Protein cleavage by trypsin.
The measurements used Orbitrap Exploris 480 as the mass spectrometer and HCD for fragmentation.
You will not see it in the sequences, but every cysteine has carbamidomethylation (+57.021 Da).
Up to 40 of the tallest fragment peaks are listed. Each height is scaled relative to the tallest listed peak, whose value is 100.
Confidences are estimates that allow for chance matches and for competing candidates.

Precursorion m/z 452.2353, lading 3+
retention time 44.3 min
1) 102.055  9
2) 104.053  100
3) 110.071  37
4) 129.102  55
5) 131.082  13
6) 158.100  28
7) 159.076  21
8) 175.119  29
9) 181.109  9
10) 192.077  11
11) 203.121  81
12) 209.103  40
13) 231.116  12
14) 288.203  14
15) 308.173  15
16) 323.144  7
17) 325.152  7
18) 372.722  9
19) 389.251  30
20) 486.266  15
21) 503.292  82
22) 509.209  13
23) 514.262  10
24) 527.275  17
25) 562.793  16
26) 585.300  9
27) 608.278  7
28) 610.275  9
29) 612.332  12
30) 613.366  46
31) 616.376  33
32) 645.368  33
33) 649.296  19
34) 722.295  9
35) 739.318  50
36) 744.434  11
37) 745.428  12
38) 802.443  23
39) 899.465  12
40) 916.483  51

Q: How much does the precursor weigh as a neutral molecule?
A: (m/z − 1.00728) × 3 = 1353.684 Da.

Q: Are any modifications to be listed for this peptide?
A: Modifications to report: none.

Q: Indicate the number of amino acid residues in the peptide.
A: 12 amino acid residues.

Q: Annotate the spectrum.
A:
y1 175.12
y2 288.20
y3 389.25
y4 503.29
y5 616.38
y7 802.44
y8 916.48
y9++ 527.28
y10++ 562.79
y11++ 612.33
b2 231.12
b6 610.28
b7 739.32
y4-NH3 486.27
y8-NH3 899.47
b7-NH3 722.30
a2 203.12
internal-AH-CO 181.11
internal-AH 209.10
internal-VAH 308.17
internal-AHN 323.14
imm E 102.06
imm M 104.05
imm H 110.07

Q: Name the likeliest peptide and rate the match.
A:
1. MVAHNGEINTLR [very high, 99%]